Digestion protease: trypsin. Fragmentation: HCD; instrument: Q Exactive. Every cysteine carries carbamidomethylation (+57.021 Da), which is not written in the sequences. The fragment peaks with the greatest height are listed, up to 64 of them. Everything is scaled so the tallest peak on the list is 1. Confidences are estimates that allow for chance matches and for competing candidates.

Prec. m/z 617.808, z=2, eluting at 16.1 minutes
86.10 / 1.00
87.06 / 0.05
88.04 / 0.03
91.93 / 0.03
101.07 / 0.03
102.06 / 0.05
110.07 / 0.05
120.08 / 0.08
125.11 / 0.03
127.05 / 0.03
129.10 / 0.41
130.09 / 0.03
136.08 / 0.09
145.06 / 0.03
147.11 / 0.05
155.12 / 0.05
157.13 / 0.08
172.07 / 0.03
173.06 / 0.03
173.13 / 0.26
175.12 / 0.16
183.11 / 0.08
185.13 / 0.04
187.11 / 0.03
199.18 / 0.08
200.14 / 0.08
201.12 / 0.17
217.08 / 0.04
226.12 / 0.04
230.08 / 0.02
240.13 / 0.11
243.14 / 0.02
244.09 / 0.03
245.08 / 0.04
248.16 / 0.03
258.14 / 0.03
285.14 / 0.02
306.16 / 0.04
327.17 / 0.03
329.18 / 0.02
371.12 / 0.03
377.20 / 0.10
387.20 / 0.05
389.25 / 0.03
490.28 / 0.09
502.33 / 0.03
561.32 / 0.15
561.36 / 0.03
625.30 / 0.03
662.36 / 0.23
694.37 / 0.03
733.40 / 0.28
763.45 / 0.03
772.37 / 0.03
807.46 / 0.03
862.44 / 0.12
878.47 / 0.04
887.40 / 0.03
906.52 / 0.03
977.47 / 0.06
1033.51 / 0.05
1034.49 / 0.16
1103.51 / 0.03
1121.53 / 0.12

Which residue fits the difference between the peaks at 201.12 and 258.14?
Gap: 57.02 | Match: glycine (G) | Residue mass: 57.02

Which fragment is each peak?
y1 = 175.12, y2 = 306.16, y3 = 377.20, y4 = 490.28, y5 = 561.32, y6 = 662.36, y7 = 733.40, y8 = 862.44, y9 = 977.47, y10 = 1034.49, y11 = 1121.53, b2 = 201.12, b3 = 258.14, y11-H2O = 1103.51, b2-H2O = 183.11, b3-H2O = 240.13, a2 = 173.13, internal SG-H2O = 127.05, internal SG = 145.06, internal AI-CO = 157.13, internal GN[Deamidated] = 173.06, internal AI = 185.13, internal N[Deamidated]E-CO = 217.08, internal N[Deamidated]E = 245.08, immonium L/I = 86.10, immonium E = 102.06

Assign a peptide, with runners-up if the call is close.
LSGN[Deamidated]EATAIAMR
Assignment confidence: firm